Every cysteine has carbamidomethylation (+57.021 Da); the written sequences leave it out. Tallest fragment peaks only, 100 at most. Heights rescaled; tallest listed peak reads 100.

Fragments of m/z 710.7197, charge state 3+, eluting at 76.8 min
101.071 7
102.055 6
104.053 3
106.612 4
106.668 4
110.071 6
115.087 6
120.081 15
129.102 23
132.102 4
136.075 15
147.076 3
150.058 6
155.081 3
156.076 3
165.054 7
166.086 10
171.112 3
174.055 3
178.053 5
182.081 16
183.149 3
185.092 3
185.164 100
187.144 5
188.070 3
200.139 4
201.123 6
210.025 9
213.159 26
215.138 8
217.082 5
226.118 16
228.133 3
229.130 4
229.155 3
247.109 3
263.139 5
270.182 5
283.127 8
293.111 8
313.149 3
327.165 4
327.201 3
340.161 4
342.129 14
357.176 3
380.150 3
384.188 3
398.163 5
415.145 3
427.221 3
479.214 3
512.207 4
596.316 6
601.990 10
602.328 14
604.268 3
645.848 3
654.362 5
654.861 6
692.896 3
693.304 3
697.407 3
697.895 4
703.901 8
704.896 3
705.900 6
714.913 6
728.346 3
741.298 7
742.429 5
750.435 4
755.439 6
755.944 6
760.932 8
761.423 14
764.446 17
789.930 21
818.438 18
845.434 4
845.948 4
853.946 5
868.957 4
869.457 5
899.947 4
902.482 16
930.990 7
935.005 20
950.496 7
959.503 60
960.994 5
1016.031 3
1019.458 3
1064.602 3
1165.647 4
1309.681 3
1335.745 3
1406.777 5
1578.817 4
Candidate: VIGGPQGDAGLTGRKIIVDTY 99%
Calculated mass: 2129.1481 Da
Precursor error: -5.1 ppm
Matched intensity: 52%
Bonds covered: 15 of 20
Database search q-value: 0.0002
Source protein: S-adenosylmethionine synthase isoform type-2 (MAT2A, P31153)
Residues: 251-271
Taxon: Homo sapiens
Residues whose order the peaks leave open: G10-L11, G13-I16, I17-V18
Marked peaks: 101.071 = Imm-Q | 136.075 = Imm-Y | 155.081 = int GP | 171.112 = int IG | 182.081 = y1 | 185.164 = a2 | 187.144 = int LT-28 | 213.159 = b2 | 215.138 = int LT | 217.082 = int DT | 226.118 = int PQ | 228.133 = int IGG | 270.182 = b3 | 283.127 = y2 | 327.201 = b4 | 340.161 = int GGPQ | 357.176 = int DAGL | 380.150 = y3-18 | 398.163 = y3 | 479.214 = y4-18 | 703.901 = y13^2 | 760.932 = b16^2 | 761.423 = y14^2 | 789.930 = y15^2 | 845.434 = y16-17^2 | 853.946 = y16^2 | 902.482 = y17^2 | 930.990 = y18^2 | 950.496 = y19-18^2 | 959.503 = y19^2 | 1016.031 = y20^2 | 1064.602 = y9 | 1165.647 = y10 | 1335.745 = y12 | 1406.777 = y13 | 1578.817 = y15

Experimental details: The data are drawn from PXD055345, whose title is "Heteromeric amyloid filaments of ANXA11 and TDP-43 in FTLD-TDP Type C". Species: Homo sapiens. The sample: material: prefrontal cortex, sarkosyl-insoluble filament extract; clinical group: FTLD-TDP type C; extract: sarkosyl-insoluble, chymotrypsin digest; fraction: 1. Proteolytic enzyme: chymotrypsin. Instrument: Q Exactive Plus, HCD.